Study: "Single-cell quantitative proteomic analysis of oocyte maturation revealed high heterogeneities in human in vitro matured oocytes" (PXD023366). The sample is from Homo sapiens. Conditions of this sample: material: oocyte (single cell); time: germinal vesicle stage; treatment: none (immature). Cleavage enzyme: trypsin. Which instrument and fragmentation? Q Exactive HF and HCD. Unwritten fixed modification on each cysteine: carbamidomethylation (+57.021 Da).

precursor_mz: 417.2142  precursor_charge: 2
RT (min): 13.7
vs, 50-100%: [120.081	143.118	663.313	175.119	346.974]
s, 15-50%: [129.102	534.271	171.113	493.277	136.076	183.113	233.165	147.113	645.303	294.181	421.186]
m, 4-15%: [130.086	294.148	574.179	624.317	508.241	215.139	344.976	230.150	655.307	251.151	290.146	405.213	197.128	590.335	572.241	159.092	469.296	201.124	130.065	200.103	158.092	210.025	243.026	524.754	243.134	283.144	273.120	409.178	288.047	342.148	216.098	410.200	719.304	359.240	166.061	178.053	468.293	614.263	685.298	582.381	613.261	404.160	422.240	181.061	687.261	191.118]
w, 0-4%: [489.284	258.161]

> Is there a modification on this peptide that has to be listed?
No, there is none to report.

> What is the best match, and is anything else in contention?
#1 AVELMDR [99%]

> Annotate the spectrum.
175.119 → y1
290.146 → y2
421.186 → y3
534.271 → y4
663.313 → y5
171.113 → b2
158.092 → y1-NH3
273.120 → y2-NH3
404.160 → y3-NH3
645.303 → y5-H2O
143.118 → a2

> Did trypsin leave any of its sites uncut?
No missed sites.